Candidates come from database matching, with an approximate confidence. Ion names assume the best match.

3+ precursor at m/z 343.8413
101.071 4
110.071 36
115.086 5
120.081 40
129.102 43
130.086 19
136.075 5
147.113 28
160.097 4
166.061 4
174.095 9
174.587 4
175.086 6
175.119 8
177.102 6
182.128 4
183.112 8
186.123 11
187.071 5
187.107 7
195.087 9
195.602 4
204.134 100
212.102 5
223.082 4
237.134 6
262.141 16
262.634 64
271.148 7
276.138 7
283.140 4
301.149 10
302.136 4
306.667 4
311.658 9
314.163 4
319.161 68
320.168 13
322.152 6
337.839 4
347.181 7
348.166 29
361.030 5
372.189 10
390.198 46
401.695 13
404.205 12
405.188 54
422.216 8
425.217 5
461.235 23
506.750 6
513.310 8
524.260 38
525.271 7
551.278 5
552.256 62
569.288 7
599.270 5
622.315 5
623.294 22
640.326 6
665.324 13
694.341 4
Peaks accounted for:
m/z 147.113: y1
m/z 204.134: y2
m/z 319.161: y3
m/z 390.198: y4
m/z 195.602: y4²⁺
m/z 461.235: y5
m/z 665.324: y7
m/z 401.695: y8²⁺
m/z 422.216: b4
m/z 569.288: b5
m/z 640.326: b6
m/z 129.102: y1-H2O
m/z 130.086: y1-NH3
m/z 186.123: y2-H2O
m/z 187.107: y2-NH3
m/z 301.149: y3-H2O
m/z 302.136: y3-NH3
m/z 372.189: y4-H2O
m/z 347.181: b3-H2O
m/z 348.166: b3-NH3
m/z 174.095: b3-H2O²⁺
m/z 174.587: b3-NH3²⁺
m/z 404.205: b4-H2O
m/z 405.188: b4-NH3
m/z 552.256: b5-NH3
m/z 276.138: b5-H2O²⁺
m/z 622.315: b6-H2O
m/z 623.294: b6-NH3
m/z 311.658: b6-H2O²⁺
m/z 101.071: a1
m/z 337.839: precursor-H2O³⁺
m/z 187.071: int AN[Deamidated]
m/z 195.087: int HG
m/z 237.134: int VH
m/z 110.071: imm. H
m/z 120.081: imm. F
Leading candidate: QVHGFAAN[Deamidated]GK (confident)
Elemental formula: C45H68N14O14
Calculated mass: 1028.5039 Da
Precursor error: -1.8 ppm
Matched intensity: 74%
Cleavages seen: 8 of 9
Protein: Iodotyrosine deiodinase 1 (IYD, Q6PHW0)
Protein's organism: Homo sapiens

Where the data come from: Sample from Homo sapiens. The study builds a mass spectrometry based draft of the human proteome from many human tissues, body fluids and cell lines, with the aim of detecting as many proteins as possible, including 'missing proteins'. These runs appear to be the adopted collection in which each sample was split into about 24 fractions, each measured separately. Protease for the digest: trypsin. Fragmentation: HCD.